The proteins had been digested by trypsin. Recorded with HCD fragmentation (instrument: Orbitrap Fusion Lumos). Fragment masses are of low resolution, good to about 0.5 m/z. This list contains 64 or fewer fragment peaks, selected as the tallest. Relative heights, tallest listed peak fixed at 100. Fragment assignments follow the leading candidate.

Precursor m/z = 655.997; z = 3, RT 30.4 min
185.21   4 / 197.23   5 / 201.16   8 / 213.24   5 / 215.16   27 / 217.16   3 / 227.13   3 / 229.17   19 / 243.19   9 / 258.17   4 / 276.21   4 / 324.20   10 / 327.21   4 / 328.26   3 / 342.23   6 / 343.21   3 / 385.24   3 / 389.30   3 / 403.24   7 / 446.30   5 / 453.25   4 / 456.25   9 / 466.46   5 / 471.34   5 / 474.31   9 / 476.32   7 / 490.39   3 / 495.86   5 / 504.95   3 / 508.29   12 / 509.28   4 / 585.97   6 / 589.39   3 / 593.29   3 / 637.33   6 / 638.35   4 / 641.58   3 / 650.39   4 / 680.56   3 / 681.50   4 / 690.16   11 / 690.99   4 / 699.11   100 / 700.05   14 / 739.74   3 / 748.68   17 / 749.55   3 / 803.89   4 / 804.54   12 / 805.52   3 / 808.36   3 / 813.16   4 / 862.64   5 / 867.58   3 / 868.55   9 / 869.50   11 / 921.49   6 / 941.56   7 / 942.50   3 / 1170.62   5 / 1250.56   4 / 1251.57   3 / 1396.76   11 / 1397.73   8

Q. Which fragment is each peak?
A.
y2+ +EK: 276.21
y3+ +L: 389.30
y4+ +S: 476.32
y5+ +I: 589.39
y7+ +SQ: 804.54
y8+ +H: 941.56
y10+ +ND: 1170.62
y10++: 585.97
y12+ +PE: 1396.76
y12++: 699.11
y13++ +V: 748.68
y14++ +E: 813.16
y15++ +V: 862.64
b2+ +EI: 243.19
b3+ +V: 342.23
y2-H2O+: 258.17
b3-H2O+: 324.20
b4-H2O+: 453.25
a2+: 215.16
y7+ 13C: 805.52
y8+ 13C: 942.50
y12+ 13C: 1397.73

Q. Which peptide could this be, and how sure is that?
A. EIVEVPENDHSQISLEK
Est. probability: 0.99